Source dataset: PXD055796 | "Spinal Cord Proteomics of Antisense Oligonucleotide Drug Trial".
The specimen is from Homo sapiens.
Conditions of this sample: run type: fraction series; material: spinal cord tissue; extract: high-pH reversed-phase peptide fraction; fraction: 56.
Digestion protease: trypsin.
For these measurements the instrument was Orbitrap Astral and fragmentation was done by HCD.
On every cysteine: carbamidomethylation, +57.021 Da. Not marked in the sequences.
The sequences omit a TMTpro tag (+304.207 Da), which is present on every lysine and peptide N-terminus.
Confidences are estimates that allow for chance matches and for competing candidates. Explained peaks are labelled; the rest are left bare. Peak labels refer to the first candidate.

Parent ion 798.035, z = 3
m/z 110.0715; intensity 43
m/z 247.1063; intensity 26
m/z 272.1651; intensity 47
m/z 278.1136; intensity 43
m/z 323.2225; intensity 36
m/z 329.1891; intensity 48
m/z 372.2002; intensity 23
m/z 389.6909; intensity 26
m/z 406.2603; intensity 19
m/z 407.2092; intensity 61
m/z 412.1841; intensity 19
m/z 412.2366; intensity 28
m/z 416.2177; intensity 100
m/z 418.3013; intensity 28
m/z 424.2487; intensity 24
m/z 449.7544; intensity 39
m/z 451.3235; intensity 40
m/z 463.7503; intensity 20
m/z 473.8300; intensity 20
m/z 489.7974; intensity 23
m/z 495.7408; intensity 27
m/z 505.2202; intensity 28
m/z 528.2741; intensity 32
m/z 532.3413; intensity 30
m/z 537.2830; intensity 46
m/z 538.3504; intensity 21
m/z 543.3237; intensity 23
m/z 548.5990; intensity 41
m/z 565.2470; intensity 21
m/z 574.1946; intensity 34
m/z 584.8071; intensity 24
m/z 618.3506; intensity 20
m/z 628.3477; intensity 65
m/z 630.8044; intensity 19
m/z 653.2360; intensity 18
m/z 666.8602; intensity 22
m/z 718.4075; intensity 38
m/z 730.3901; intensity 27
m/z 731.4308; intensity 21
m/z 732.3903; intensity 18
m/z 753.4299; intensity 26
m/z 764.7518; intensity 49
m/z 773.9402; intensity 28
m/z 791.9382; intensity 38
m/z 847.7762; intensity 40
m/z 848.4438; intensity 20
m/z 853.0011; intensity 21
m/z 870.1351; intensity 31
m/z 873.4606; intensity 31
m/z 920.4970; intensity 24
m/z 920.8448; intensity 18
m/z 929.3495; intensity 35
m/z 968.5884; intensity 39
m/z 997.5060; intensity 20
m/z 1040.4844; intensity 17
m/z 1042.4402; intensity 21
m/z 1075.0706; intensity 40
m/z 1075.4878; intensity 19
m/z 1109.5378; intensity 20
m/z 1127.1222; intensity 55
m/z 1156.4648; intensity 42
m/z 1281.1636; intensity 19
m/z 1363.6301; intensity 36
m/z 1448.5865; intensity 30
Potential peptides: no confident match
Measured neutral mass: 2391.083 Da